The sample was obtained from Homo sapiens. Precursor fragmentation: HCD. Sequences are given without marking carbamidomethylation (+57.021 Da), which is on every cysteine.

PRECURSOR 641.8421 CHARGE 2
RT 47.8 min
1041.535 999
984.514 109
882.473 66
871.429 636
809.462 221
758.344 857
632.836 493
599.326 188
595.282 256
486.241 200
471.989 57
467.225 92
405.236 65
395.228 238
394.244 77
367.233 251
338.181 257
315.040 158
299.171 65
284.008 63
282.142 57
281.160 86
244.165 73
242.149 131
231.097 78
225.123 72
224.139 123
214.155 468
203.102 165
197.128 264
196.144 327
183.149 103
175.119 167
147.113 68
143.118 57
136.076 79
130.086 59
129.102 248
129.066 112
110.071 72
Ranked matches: {"QIGLLYQEYR": "99%"}
Precursor mass error: -1.6 ppm
Explained intensity: 65%
Bond coverage: 8 of 9
Protein match: Ephexin-1 (NGEF, Q8N5V2)
Residues: 174-183
Protein's organism: Homo sapiens
Neutral mass: 1281.670 Da
Order taken from the database: Q1-I2
Annotated peaks: 136.076 [Imm-Y], 175.119 [y(1)], 214.155 [a(2)], 224.139 [b(2)-H2O], 225.123 [b(2)-NH3], 242.149 [b(2)], 281.160 [b(3)-H2O], 282.142 [b(3)-NH3], 299.171 [b(3)], 338.181 [y(2)], 394.244 [b(4)-H2O], 395.228 [b(4)-NH3], 467.225 [y(3)], 595.282 [y(4)], 632.836 [precursor-H2O²⁺], 758.344 [y(5)], 871.429 [y(6)], 984.514 [y(7)], 1041.535 [y(8)]